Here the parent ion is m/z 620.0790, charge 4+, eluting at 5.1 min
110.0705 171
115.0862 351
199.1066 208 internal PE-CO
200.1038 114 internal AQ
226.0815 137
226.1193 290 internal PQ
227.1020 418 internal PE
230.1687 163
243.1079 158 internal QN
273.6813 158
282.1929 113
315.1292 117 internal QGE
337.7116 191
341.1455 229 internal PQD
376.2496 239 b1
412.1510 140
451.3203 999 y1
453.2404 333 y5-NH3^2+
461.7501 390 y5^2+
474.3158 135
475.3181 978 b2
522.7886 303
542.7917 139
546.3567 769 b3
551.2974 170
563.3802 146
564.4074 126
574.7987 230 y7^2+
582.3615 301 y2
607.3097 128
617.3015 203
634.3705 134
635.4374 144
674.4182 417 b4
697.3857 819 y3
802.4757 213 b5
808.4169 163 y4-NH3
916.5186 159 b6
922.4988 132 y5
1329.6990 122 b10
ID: (tmtpro)-AVAQQNQGEVPEPQDMK(tmtpro)
Estimated probability: 99%
PTMs: a TMTpro tag on the N-terminus and a TMTpro tag on K17
Matched intensity: 72%
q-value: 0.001
From protein: Cytoplasmic dynein 1 heavy chain 1 (DYNC1H1, Q14204)
Neutral mass: 2476.287 Da

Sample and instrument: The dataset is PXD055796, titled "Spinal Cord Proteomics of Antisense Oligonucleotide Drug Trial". The sample material stems from Homo sapiens. The sample: run type: fraction series; material: spinal cord tissue; extract: high-pH reversed-phase peptide fraction; fraction: 56. The peptides result from digestion with trypsin. Setup: Orbitrap Astral, HCD.